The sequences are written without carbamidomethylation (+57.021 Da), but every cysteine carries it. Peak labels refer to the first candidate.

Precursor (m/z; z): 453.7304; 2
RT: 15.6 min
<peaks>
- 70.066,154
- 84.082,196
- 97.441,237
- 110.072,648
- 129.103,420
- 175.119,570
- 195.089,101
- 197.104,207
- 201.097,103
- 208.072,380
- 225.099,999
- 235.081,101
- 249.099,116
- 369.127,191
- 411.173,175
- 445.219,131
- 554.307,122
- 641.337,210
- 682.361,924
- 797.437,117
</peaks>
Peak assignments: 175.119: y1 +R, 554.307: y4 +ELH, 682.361: y5 +Q, 225.099: b2 +SH, 197.104: a2, 445.219: parent-NH3++, 110.072: immonium H
Call: SHQELHR 95%
Modifications: none
Chemical formula: C37H59N15O12
Theoretical neutral mass: 905.4468 Da
Precursor mass error: -0.6 ppm
Backbone bonds with an ion: 3 of 6
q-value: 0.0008
From protein: Actin-associated protein FAM107A (Fam107a, Q78TU8)
Residues: 43-49
Measured neutral mass: 905.446 Da
Residues the ladder does not order: S1-H2, E4-H6

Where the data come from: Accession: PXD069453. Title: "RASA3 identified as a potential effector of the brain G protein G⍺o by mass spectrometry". This sample is of Mus musculus origin. Sample conditions: material: whole brain lysate immunoprecipitate; treatment: anti-Gαo IP, GDP; dose: 100 µM nucleotide; extract: gel plug in-gel tryptic digest. The digesting enzyme was trypsin. Instrument = Q Exactive Plus.